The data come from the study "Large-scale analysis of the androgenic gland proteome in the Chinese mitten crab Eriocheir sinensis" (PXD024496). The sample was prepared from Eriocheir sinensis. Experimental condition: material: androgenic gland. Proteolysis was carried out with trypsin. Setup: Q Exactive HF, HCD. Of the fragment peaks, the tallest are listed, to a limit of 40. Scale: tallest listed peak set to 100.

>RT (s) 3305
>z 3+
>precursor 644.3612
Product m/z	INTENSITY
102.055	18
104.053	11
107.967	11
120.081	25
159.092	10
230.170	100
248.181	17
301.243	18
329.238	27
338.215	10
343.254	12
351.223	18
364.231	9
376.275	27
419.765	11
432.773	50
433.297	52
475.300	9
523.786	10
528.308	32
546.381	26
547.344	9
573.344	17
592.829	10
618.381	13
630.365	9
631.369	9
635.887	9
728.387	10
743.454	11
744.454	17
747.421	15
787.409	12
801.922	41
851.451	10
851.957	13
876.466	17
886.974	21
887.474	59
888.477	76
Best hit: unknown
Observed mass: 1930.062 Da